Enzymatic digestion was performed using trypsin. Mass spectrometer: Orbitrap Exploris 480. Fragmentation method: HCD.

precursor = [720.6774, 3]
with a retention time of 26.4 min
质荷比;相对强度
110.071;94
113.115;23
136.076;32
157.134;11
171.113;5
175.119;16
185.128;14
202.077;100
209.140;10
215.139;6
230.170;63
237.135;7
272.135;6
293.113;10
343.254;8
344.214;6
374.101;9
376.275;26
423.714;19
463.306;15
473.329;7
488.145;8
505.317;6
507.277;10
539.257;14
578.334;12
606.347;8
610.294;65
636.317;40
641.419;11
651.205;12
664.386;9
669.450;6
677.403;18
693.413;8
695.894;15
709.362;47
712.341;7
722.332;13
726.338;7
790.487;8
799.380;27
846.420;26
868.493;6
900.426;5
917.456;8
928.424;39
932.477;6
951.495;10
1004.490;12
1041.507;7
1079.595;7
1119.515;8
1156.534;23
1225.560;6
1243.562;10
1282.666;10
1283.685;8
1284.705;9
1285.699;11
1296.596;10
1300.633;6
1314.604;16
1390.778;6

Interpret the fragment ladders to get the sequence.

The uncharged mass of the precursor at m/z 720.6774 (3+) is 2159.010 Da.

Reading the y ions from the C-terminus, with water plus a proton (19.018) as the start:
y1 175.119: +156.101 = R
y 539.257: +364.138 = a stretch of undetermined residues
y 610.294: +71.037 = A
y 709.362: +99.068 = V
y 846.420: +137.058 = H
y 917.456: +71.036 = A
y 1004.490: +87.034 = S
y 1119.515: +115.025 = D
The whole peptide (MH+) lies 1040.50 above the last y ion, matching a stretch of undetermined residues

Starting from a proton (1.007), the b series reads from the N-terminus:
b1 344.214: +343.207 = N with the terminal +229.16
b2 507.277: +163.063 = Y
b3 636.317: +129.040 = E
b4 799.380: +163.063 = Y
b5 928.424: +129.044 = E
b6 1041.507: +113.083 = L/I
b7 1156.534: +115.027 = D
b8 1243.562: +87.028 = S
b9 1314.604: +71.042 = A

Combined: [TMT6plex]-NYEYELDSAHVA[364.138 Da]R. These steps give only the mass of each gap. Mass does not tell L from I, so L stands for either.

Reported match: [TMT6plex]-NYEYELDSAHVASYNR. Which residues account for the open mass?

364.138: SYN, 364.138 by calculation
Its calculated mass is 2159.012 Da, and the precursor gives 2159.010.

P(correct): 99%
Fragment matches:
110.071  Imm-H
136.076  Imm-Y
171.113  internal VA
175.119  y1
209.140  internal HV-CO
230.170  tag ion
237.135  internal HV
272.135  y2-NH3
293.113  internal YE
344.214  b1
423.714  y7^2+
507.277  b2
539.257  y4
610.294  y5
636.317  b3
709.362  y6
726.338  b10^2+
799.380  b4
846.420  y7
900.426  y8-NH3
917.456  y8
928.424  b5
1004.490  y9
1041.507  b6
1119.515  y10
1156.534  b7
1225.560  b8-H2O
1243.562  b8
1296.596  b9-H2O
1314.604  b9